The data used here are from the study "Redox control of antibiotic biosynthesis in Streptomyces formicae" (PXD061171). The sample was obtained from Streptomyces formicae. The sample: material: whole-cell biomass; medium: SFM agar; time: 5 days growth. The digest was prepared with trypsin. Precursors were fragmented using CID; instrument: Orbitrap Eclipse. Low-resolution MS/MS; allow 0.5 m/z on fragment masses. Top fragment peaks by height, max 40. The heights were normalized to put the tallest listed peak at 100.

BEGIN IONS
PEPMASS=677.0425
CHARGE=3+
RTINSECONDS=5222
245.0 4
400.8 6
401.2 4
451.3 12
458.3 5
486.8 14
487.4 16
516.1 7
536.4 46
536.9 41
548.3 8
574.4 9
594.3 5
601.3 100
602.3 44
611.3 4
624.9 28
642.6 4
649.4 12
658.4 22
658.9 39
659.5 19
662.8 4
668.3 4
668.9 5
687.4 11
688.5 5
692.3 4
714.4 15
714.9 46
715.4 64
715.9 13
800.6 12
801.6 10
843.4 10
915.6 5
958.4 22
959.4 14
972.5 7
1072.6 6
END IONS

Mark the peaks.
601.3 → y5
714.4 → y6 +I
843.4 → y7 +E
958.4 → y8 +D
574.4 → b3 +[TMTpro]-GVL
687.4 → b4 +L
800.6 → b5 +I
400.8 → b5^2
915.6 → b6 +D
458.3 → b6^2
972.5 → b7 +G
486.8 → b7^2
536.4 → b8^2 +V
594.3 → b9^2 +D
658.9 → b10^2 +E
714.9 → b11^2 +I
662.8 → y12-H2O^2
649.4 → b10-H2O^2
602.3 → y5 M+1
688.5 → b4 M+1
959.4 → y8 M+1

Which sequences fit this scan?
  [TMTpro]-GVLLIDGVDEIPEAER [99%]